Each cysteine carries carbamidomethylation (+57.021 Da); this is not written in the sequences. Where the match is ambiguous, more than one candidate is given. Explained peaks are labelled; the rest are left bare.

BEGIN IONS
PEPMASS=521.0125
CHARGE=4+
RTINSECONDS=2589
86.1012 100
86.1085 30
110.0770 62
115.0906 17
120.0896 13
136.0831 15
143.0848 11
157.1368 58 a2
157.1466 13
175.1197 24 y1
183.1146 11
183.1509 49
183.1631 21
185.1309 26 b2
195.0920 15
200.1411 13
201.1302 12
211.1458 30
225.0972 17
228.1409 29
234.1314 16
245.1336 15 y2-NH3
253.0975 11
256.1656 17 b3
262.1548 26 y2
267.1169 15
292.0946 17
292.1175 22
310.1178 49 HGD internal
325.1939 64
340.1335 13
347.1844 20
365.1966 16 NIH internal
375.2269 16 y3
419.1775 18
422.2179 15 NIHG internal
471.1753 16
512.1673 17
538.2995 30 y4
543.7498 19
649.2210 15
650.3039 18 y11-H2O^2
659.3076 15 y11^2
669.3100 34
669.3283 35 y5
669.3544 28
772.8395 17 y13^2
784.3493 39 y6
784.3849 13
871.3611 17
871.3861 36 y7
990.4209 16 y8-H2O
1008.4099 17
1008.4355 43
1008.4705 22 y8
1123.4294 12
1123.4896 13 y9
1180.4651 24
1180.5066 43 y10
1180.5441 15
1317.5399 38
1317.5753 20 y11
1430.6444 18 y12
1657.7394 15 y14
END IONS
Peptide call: ALAAPLNIHGDHSDMYLSR (confidence 0.99)
Elemental formula: C90H141N27O28S; Monoisotopic mass: 2080.0160 Da; Intensity explained: 38%; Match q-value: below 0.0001; Order not shown by the fragments: A1-L2, A4-P5

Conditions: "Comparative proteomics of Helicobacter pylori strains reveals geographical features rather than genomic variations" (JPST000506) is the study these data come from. Sample details: organism: Helicobacter pylori. The peptides result from digestion with trypsin.